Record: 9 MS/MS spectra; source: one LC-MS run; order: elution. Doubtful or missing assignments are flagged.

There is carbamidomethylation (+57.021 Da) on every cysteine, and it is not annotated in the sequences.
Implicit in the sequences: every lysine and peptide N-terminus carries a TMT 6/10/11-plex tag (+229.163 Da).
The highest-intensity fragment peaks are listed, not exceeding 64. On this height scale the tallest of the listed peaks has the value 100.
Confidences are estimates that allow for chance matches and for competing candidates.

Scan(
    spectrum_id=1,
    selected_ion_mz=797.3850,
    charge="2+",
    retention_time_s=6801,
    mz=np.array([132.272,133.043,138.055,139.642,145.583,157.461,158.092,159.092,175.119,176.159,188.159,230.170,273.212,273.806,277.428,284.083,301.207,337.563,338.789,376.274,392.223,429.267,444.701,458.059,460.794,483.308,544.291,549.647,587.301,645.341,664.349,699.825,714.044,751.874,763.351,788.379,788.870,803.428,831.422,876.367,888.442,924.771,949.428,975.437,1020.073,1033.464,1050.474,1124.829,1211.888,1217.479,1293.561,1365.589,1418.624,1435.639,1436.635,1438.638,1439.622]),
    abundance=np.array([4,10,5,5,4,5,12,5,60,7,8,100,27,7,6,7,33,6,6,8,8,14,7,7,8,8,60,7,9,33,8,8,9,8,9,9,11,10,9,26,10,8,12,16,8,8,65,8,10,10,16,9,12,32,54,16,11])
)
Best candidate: AQN[+0.9840]TWGCGNSLR
Reliability: 0.99
Close rivals: none in contention
Ion assignments:
* 175.119 = y(1)
* 763.351 = y(7)
* 949.428 = y(8)
* 1050.474 = y(9)
* 1293.561 = y(11)
* 301.207 = b(1)
* 429.267 = b(2)
* 544.291 = b(3)
* 645.341 = b(4)
* 831.422 = b(5)
* 888.442 = b(6)
* 158.092 = y(1)-NH3
* 273.212 = a(1)
* 803.428 = a(5)
* 788.379 = precursor-H2O 2+
* 788.870 = precursor-NH3 2+
* 133.043 = imm(C(cam))
* 159.092 = imm(W)
* 230.170 = cleaved tag

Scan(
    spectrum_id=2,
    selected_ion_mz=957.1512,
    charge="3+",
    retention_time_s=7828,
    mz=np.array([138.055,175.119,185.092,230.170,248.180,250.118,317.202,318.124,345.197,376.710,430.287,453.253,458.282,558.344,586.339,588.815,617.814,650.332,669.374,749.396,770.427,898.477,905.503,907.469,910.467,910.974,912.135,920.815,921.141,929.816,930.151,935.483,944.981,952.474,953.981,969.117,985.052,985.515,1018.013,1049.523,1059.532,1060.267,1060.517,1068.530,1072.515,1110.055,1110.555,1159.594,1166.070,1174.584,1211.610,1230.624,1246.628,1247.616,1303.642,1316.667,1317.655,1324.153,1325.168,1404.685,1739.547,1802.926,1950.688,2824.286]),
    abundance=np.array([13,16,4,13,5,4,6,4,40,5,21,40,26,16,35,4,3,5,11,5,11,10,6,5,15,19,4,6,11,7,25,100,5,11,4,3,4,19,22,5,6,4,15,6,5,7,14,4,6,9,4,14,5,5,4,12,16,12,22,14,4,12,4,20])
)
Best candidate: DIQM[+15.9949]TQSPSTLSASVGDRVTITCR isolated at M+1
Reliability: 0.99
Close rivals: none in contention
Ion assignments:
* 175.119 = y(1)
* 650.332 = y(5)
* 749.396 = y(6)
* 905.503 = y(7)
* 453.253 = y(7) 2+
* 588.815 = y(10) 2+
* 910.467 = y(17) 2+
* 953.981 = y(18) 2+
* 1018.013 = y(19) 2+
* 1068.530 = y(20) 2+
* 345.197 = b(1)
* 458.282 = b(2)
* 586.339 = b(3)
* 1049.523 = b(7)
* 1060.517 = b(18) 2+
* 1110.055 = b(19) 2+
* 318.124 = y(2)-NH3
* 1059.532 = y(9)-H2O
* 1159.594 = y(10)-NH3
* 1246.628 = y(11)-NH3
* 1316.667 = y(12)-H2O
* 1317.655 = y(12)-NH3
* 1404.685 = y(13)-NH3
* 1802.926 = y(17)-NH3
* 944.981 = y(18)-H2O 2+
* 669.374 = b(4)-CH4SO
* 770.427 = b(5)-CH4SO
* 898.477 = b(6)-CH4SO
* 985.515 = b(7)-CH4SO
* 317.202 = a(1)
* 430.287 = a(2)
* 558.344 = a(3)
* 935.483 = precursor-CH4SO 3+
* 185.092 = int. SP
* 230.170 = cleaved tag
* 910.974 = y(17) 2+ isotope
* 1110.555 = b(19) 2+ isotope

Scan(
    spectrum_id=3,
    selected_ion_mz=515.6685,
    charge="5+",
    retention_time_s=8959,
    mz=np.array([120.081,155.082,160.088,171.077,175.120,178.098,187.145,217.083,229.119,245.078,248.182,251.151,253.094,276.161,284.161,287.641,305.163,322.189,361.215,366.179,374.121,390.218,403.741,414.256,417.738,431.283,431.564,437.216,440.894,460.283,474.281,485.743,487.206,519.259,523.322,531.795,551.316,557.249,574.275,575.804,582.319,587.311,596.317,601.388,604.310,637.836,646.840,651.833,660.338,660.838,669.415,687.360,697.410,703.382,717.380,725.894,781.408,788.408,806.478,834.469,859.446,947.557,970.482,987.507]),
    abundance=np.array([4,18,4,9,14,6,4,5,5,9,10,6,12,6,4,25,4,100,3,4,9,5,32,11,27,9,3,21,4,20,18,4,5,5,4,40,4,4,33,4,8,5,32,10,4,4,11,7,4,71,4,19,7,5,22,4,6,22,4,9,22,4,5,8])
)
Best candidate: GP[+15.9949]P[+15.9949]GLPAHLDEELQATLHDFR
Reliability: 0.20
Close rivals: GPP[+15.9949]GLP[+15.9949]AHLDEELQATLHDFR (0.20)
Localization is not certain.
Ion assignments (best match):
* 175.120 = y(1)
* 322.189 = y(2)
* 437.216 = y(3)
* 574.275 = y(4)
* 287.641 = y(4) 2+
* 687.360 = y(5)
* 788.408 = y(6)
* 859.446 = y(7)
* 987.507 = y(8)
* 551.316 = b(9) 2+
* 305.163 = y(2)-NH3
* 557.249 = y(4)-NH3
* 970.482 = y(8)-NH3
* 485.743 = y(8)-NH3 2+
* 284.161 = int. P[+15.9949]GL
* 366.179 = int. HLD
* 374.121 = int. DEE
* 487.206 = int. LDEE
* 120.081 = imm(F)

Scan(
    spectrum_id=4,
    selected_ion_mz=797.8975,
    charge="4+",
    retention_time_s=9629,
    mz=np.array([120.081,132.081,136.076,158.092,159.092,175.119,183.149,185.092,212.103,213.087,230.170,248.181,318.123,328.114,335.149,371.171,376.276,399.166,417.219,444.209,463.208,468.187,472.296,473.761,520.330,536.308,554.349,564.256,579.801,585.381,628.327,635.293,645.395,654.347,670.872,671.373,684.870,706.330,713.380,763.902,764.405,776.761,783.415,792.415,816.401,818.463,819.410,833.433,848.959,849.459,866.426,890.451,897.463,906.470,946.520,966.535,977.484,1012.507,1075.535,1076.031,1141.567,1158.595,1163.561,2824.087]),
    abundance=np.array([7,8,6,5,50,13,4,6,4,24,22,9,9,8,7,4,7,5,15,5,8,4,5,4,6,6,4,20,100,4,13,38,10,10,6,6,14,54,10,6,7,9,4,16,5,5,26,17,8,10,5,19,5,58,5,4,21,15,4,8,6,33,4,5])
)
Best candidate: STSRGDLPDPIGTGLDPDWSAIAATQCR isolated at M+2
Reliability: 0.99
Close rivals: none in contention
Ion assignments:
* 175.119 = y(1)
* 335.149 = y(2)
* 463.208 = y(3)
* 564.256 = y(4)
* 635.293 = y(5)
* 706.330 = y(6)
* 819.410 = y(7)
* 890.451 = y(8)
* 977.484 = y(9)
* 1163.561 = y(10)
* 833.433 = b(6)
* 417.219 = b(6) 2+
* 946.520 = b(7)
* 473.761 = b(7) 2+
* 1158.595 = b(9)
* 579.801 = b(9) 2+
* 628.327 = b(10) 2+
* 684.870 = b(11) 2+
* 713.380 = b(12) 2+
* 763.902 = b(13) 2+
* 792.415 = b(14) 2+
* 848.959 = b(15) 2+
* 906.470 = b(16) 2+
* 1012.507 = b(18) 2+
* 158.092 = y(1)-NH3
* 318.123 = y(2)-NH3
* 816.401 = b(6)-NH3
* 1141.567 = b(9)-NH3
* 783.415 = b(14)-H2O 2+
* 897.463 = b(16)-H2O 2+
* 185.092 = int. PD-CO
* 213.087 = int. PD
* 328.114 = int. DPD
* 399.166 = int. PDW
* 159.092 = imm(W)
* 230.170 = cleaved tag
* 764.405 = b(13) 2+ isotope
* 849.459 = b(15) 2+ isotope

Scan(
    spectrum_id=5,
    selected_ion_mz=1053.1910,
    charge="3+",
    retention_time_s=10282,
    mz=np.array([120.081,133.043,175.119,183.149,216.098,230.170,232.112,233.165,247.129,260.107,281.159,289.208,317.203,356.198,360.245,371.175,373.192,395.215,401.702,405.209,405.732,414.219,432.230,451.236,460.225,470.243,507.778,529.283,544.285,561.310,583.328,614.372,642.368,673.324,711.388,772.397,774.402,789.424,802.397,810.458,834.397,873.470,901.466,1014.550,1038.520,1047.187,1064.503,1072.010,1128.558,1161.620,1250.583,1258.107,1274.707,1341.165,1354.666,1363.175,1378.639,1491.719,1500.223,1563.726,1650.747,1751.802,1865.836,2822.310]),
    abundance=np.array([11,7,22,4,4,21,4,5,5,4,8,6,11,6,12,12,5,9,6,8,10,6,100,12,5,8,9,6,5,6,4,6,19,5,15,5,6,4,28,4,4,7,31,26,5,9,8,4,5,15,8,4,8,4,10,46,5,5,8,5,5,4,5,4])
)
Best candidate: SDPLCVLFLNTSGQQWYEVERTER isolated at M+1
Reliability: 0.99
Close rivals: none in contention
Ion assignments:
* 175.119 = y(1)
* 405.209 = y(3)
* 561.310 = y(4)
* 281.159 = y(4) 2+
* 789.424 = y(6)
* 395.215 = y(6) 2+
* 834.397 = y(13) 2+
* 1072.010 = y(17) 2+
* 1128.558 = y(18) 2+
* 1258.107 = y(20) 2+
* 1363.175 = y(22) 2+
* 317.203 = b(1)
* 432.230 = b(2)
* 529.283 = b(3)
* 642.368 = b(4)
* 802.397 = b(5)
* 901.466 = b(6)
* 1014.550 = b(7)
* 1161.620 = b(8)
* 1274.707 = b(9)
* 1491.719 = b(23) 2+
* 544.285 = y(4)-NH3
* 673.324 = y(5)-NH3
* 772.397 = y(6)-NH3
* 1064.503 = y(8)-NH3
* 1250.583 = y(9)-NH3
* 1378.639 = y(10)-NH3
* 1563.726 = y(12)-NH3
* 1650.747 = y(13)-NH3
* 1751.802 = y(14)-NH3
* 1865.836 = y(15)-NH3
* 1354.666 = y(22)-NH3 2+
* 414.219 = b(2)-H2O
* 289.208 = a(1)
* 614.372 = a(4)
* 774.402 = a(5)
* 873.470 = a(6)
* 1047.187 = precursor-NH3 3+
* 216.098 = int. NT
* 232.112 = int. CV-CO
* 260.107 = int. CV
* 371.175 = int. PLC
* 373.192 = int. LCV
* 470.243 = int. PLCV
* 583.328 = int. PLCVL
* 120.081 = imm(F)
* 133.043 = imm(C(cam))
* 230.170 = cleaved tag

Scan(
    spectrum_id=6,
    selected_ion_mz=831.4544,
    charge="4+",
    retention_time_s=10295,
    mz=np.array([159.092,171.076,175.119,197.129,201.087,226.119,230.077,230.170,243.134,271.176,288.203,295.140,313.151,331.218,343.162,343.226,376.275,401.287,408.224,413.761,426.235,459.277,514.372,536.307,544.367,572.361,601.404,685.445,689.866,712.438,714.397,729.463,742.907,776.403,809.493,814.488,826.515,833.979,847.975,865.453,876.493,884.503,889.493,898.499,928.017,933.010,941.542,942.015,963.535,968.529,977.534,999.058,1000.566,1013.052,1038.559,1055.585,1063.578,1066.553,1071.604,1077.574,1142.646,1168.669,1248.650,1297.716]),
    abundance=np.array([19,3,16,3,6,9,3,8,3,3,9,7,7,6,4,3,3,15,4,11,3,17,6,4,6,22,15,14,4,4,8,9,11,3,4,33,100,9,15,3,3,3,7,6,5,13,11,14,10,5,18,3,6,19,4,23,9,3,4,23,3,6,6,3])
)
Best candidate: TQILEWAAERGPITSAAELNDPQSILLR isolated at M+1
Reliability: 0.99
Close rivals: none in contention
Ion assignments:
* 175.119 = y(1)
* 288.203 = y(2)
* 401.287 = y(3)
* 514.372 = y(4)
* 601.404 = y(5)
* 729.463 = y(6)
* 826.515 = y(7)
* 413.761 = y(7) 2+
* 941.542 = y(8)
* 1055.585 = y(9)
* 1168.669 = y(10)
* 1297.716 = y(11)
* 331.218 = b(1)
* 459.277 = b(2)
* 572.361 = b(3)
* 685.445 = b(4)
* 814.488 = b(5)
* 1000.566 = b(6)
* 1071.604 = b(7)
* 1142.646 = b(8)
* 714.397 = b(10) 2+
* 742.907 = b(11) 2+
* 847.975 = b(13) 2+
* 898.499 = b(14) 2+
* 942.015 = b(15) 2+
* 977.534 = b(16) 2+
* 1013.052 = b(17) 2+
* 1077.574 = b(18) 2+
* 1248.650 = b(21) 2+
* 271.176 = y(2)-NH3
* 712.438 = y(6)-NH3
* 809.493 = y(7)-NH3
* 1038.559 = y(9)-NH3
* 889.493 = b(14)-H2O 2+
* 933.010 = b(15)-H2O 2+
* 968.529 = b(16)-H2O 2+
* 544.367 = a(3)
* 201.087 = int. AE
* 226.119 = int. PQ
* 230.077 = int. ND
* 243.134 = int. LE
* 295.140 = int. PQS-H2O
* 313.151 = int. PQS
* 343.162 = int. LND
* 426.235 = int. PQSI
* 159.092 = imm(W)
* 230.170 = cleaved tag

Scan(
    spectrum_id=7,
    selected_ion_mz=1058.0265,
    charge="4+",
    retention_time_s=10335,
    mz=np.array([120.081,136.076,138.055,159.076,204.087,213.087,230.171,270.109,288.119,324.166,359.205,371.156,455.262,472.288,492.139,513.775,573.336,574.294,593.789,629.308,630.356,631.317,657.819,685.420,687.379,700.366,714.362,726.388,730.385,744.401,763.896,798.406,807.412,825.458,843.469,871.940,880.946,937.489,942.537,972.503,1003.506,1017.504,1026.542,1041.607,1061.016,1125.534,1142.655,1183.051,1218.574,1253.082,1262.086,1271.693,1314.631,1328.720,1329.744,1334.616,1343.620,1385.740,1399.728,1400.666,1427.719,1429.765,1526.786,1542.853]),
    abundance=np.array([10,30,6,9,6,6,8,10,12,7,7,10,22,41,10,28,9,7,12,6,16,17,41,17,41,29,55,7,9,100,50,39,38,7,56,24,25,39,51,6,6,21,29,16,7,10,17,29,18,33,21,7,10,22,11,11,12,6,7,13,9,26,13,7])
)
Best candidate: RLGEPEDCAGIVSFLCSEDASYITGETVVVGGGTPSRL isolated at M+1
Reliability: 0.99
Close rivals: none in contention
Ion assignments:
* 472.288 = y(4)
* 573.336 = y(5)
* 630.356 = y(6)
* 687.379 = y(7)
* 744.401 = y(8)
* 843.469 = y(9)
* 942.537 = y(10)
* 1041.607 = y(11)
* 1142.655 = y(12)
* 1271.693 = y(13)
* 1328.720 = y(14)
* 1429.765 = y(15)
* 1542.853 = y(16)
* 685.420 = b(4)
* 1026.542 = b(7)
* 513.775 = b(7) 2+
* 593.789 = b(8) 2+
* 629.308 = b(9) 2+
* 1314.631 = b(10)
* 657.819 = b(10) 2+
* 1427.719 = b(11)
* 714.362 = b(11) 2+
* 1526.786 = b(12)
* 763.896 = b(12) 2+
* 807.412 = b(13) 2+
* 880.946 = b(14) 2+
* 937.489 = b(15) 2+
* 1017.504 = b(16) 2+
* 1061.016 = b(17) 2+
* 1125.534 = b(18) 2+
* 1183.051 = b(19) 2+
* 1218.574 = b(20) 2+
* 1262.086 = b(21) 2+
* 1343.620 = b(22) 2+
* 455.262 = y(4)-NH3
* 726.388 = y(8)-H2O
* 825.458 = y(9)-H2O
* 798.406 = b(13)-H2O 2+
* 871.940 = b(14)-H2O 2+
* 1253.082 = b(21)-H2O 2+
* 1334.616 = b(22)-H2O 2+
* 1399.728 = a(11)
* 159.076 = int. AS
* 270.109 = int. TGE-H2O
* 288.119 = int. TGE
* 492.139 = int. CSED
* 120.081 = imm(F)
* 136.076 = imm(Y)
* 230.171 = cleaved tag

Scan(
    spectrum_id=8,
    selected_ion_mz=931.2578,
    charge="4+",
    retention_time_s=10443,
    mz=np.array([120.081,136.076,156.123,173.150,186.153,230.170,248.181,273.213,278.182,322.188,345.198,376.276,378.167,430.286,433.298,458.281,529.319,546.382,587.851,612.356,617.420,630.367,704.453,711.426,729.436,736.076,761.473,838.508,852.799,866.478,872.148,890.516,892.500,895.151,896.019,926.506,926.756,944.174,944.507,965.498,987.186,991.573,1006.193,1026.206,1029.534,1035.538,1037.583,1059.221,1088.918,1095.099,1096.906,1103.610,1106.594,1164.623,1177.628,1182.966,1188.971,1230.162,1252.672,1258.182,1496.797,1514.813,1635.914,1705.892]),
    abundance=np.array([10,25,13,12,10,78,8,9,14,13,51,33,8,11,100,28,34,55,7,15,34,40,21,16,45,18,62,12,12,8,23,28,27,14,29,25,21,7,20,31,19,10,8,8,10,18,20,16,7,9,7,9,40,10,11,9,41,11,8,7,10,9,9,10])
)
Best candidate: DLATVYVDVLKDSGRDYVSQFEGSALGK isolated at M+2
Reliability: 0.99
Close rivals: none in contention
Ion assignments:
* 376.276 = y(1)
* 433.298 = y(2)
* 546.382 = y(3)
* 617.420 = y(4)
* 704.453 = y(5)
* 761.473 = y(6)
* 890.516 = y(7)
* 1037.583 = y(8)
* 1252.672 = y(10)
* 1514.813 = y(12)
* 965.498 = y(16) 2+
* 1258.182 = y(19) 2+
* 872.148 = y(20) 3+
* 345.198 = b(1)
* 458.281 = b(2)
* 529.319 = b(3)
* 630.367 = b(4)
* 729.436 = b(5)
* 892.500 = b(6)
* 991.573 = b(7)
* 1106.594 = b(8)
* 838.508 = b(11) 2+
* 896.019 = b(12) 2+
* 1103.610 = b(16) 2+
* 736.076 = b(16) 3+
* 895.151 = b(20) 3+
* 944.174 = b(21) 3+
* 987.186 = b(22) 3+
* 1006.193 = b(23) 3+
* 1496.797 = y(12)-H2O
* 612.356 = b(4)-H2O
* 711.426 = b(5)-H2O
* 1095.099 = b(16)-NH3 2+
* 430.286 = a(2)
* 926.506 = precursor-NH3 4+
* 378.167 = int. YVD
* 120.081 = imm(F)
* 136.076 = imm(Y)
* 230.170 = cleaved tag
* 926.756 = precursor-NH3 4+ isotope
* 944.507 = b(21) 3+ isotope

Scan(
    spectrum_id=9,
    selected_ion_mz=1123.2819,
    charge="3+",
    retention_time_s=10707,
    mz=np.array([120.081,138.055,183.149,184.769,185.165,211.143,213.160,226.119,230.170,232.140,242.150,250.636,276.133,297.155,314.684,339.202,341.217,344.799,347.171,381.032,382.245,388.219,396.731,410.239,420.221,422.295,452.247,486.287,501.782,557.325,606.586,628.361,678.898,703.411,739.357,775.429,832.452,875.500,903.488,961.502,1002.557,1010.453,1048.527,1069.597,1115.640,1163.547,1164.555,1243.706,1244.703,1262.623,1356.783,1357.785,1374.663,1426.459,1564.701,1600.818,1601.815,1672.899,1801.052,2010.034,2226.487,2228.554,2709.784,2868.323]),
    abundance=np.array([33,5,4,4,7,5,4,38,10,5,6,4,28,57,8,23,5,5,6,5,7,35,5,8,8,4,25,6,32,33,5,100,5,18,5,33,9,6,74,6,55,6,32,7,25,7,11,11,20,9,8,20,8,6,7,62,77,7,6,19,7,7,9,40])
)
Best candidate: QAGAAFQVLQLPQALPIQVDSEEGLLSTGR isolated at M+2
Reliability: 0.99
Close rivals: none in contention
Ion assignments:
* 232.140 = y(2)
* 420.221 = y(4)
* 703.411 = y(7)
* 832.452 = y(8)
* 961.502 = y(9)
* 1048.527 = y(10)
* 1163.547 = y(11)
* 1262.623 = y(12)
* 1600.818 = y(15)
* 2010.034 = y(19)
* 486.287 = b(3)
* 557.325 = b(4)
* 628.361 = b(5)
* 775.429 = b(6)
* 903.488 = b(7)
* 1002.557 = b(8)
* 1115.640 = b(9)
* 1243.706 = b(10)
* 1356.783 = b(11)
* 183.149 = int. LP-CO
* 185.165 = int. VL-CO
* 211.143 = int. LP
* 213.160 = int. VL
* 226.119 = int. PQ
* 242.150 = int. LQ
* 276.133 = int. FQ
* 297.155 = int. PQA
* 339.202 = int. QLP
* 341.217 = int. QVL
* 347.171 = int. AFQ
* 410.239 = int. LPQA
* 120.081 = imm(F)
* 230.170 = cleaved tag
* 1164.555 = y(11) isotope
* 1244.703 = b(10) isotope
* 1357.785 = b(11) isotope
* 1601.815 = y(15) isotope

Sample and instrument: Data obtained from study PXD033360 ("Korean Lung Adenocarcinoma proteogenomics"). Sample from Homo sapiens. Conditions of this sample: material: lung tissue; clinical group: never-smoker lung adenocarcinoma without EGFR or ALK alteration; extract: tryptic peptides, high-pH reversed-phase fraction, global proteome; fraction: 7. Enzyme used for proteolysis: trypsin. Spectra were acquired by HCD fragmentation; the instrument was Q Exactive.